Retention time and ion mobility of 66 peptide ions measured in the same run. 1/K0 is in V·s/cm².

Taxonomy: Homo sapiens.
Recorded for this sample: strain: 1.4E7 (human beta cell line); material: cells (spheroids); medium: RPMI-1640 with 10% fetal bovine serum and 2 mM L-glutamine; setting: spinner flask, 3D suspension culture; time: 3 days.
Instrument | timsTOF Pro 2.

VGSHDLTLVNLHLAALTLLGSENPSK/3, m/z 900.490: 41.2 min, 1/K0 1.136
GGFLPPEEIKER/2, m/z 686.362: 20.3 min, 1/K0 0.994
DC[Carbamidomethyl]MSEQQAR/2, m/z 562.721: 5.8 min, 1/K0 0.842
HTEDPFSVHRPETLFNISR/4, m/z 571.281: 27.6 min, 1/K0 0.859
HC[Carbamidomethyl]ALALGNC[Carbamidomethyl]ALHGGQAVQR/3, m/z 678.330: 15.9 min, 1/K0 0.989
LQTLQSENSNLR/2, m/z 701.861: 13.7 min, 1/K0 0.977
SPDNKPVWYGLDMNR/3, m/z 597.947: 28.6 min, 1/K0 0.809
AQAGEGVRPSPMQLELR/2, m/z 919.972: 22.7 min, 1/K0 1.142
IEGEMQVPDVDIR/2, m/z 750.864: 28.8 min, 1/K0 1.014
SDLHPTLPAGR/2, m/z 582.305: 13.2 min, 1/K0 0.893
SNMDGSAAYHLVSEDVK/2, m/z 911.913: 24.1 min, 1/K0 1.143
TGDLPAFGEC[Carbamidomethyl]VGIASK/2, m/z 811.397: 30.7 min, 1/K0 1.054
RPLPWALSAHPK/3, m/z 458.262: 18.8 min, 1/K0 0.762
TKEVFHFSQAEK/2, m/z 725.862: 12.3 min, 1/K0 1.000
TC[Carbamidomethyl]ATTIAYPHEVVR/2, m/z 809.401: 17.2 min, 1/K0 1.105
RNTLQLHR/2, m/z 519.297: 6.5 min, 1/K0 0.852
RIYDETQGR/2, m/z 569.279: 6.4 min, 1/K0 0.854
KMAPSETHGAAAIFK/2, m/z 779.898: 12.8 min, 1/K0 1.033
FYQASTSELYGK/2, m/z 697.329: 19.5 min, 1/K0 0.967
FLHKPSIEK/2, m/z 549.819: 8.2 min, 1/K0 0.884
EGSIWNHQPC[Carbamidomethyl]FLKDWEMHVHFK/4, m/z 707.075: 33.5 min, 1/K0 0.916
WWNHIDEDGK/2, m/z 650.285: 17.9 min, 1/K0 0.930
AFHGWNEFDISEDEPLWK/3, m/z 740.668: 36.9 min, 1/K0 0.861
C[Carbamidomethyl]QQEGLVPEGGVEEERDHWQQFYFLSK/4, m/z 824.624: 33.8 min, 1/K0 0.985
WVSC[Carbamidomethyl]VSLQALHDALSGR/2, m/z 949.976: 37.3 min, 1/K0 1.203
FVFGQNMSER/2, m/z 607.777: 23.2 min, 1/K0 0.914
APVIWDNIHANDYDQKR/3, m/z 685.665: 22.7 min, 1/K0 0.897
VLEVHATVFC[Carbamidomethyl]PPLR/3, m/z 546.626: 29.6 min, 1/K0 0.846
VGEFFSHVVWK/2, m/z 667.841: 31.5 min, 1/K0 0.970
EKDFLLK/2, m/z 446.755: 15.7 min, 1/K0 0.775
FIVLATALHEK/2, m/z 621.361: 27.6 min, 1/K0 0.979
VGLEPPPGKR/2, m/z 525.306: 9.5 min, 1/K0 0.858
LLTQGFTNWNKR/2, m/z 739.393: 23.8 min, 1/K0 1.053
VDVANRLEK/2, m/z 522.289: 9.7 min, 1/K0 0.883
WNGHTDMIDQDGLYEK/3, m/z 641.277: 22.2 min, 1/K0 0.830
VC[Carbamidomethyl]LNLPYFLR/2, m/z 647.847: 39.7 min, 1/K0 0.932
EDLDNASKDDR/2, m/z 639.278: 5.6 min, 1/K0 0.908
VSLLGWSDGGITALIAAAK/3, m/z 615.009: 41.4 min, 1/K0 0.899
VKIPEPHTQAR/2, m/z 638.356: 8.9 min, 1/K0 0.936
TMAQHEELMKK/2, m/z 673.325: 6.8 min, 1/K0 0.956
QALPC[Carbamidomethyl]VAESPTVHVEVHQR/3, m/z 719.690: 19.7 min, 1/K0 0.977
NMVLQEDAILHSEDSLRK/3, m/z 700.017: 26.8 min, 1/K0 0.926
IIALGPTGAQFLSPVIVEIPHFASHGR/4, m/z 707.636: 41.5 min, 1/K0 0.964
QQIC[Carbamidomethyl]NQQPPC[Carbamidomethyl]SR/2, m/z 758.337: 7.7 min, 1/K0 0.983
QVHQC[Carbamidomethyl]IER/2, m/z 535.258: 5.1 min, 1/K0 0.849
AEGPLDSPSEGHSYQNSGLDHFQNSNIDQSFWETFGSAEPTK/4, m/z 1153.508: 35.9 min, 1/K0 1.038
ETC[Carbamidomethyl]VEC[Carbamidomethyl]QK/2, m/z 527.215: 5.0 min, 1/K0 0.831
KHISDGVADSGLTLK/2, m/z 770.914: 14.5 min, 1/K0 1.040
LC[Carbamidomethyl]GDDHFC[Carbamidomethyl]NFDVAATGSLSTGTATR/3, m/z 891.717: 29.1 min, 1/K0 1.119
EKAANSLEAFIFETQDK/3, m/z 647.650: 35.2 min, 1/K0 0.901
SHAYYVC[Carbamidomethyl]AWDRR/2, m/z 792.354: 15.5 min, 1/K0 1.058
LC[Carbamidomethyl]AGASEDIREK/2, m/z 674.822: 8.7 min, 1/K0 0.999
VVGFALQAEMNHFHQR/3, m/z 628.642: 27.1 min, 1/K0 0.885
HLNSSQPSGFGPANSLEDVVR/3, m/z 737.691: 28.1 min, 1/K0 0.888
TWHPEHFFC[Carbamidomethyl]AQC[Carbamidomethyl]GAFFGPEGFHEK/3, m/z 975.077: 32.0 min, 1/K0 1.129
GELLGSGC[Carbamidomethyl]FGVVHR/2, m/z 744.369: 24.8 min, 1/K0 1.031
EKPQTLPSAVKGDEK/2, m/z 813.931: 8.4 min, 1/K0 1.025
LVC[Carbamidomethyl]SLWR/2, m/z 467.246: 25.0 min, 1/K0 0.762
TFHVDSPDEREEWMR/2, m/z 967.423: 20.9 min, 1/K0 1.129
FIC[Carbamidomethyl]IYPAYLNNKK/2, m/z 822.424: 29.6 min, 1/K0 1.119
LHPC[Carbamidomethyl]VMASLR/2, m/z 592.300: 17.2 min, 1/K0 0.921
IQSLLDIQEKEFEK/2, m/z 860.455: 29.7 min, 1/K0 1.096
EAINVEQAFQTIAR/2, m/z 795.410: 36.6 min, 1/K0 1.036
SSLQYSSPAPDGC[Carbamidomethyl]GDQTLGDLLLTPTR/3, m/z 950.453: 37.6 min, 1/K0 1.136
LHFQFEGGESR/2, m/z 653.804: 19.7 min, 1/K0 0.905
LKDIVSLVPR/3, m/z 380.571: 26.5 min, 1/K0 0.757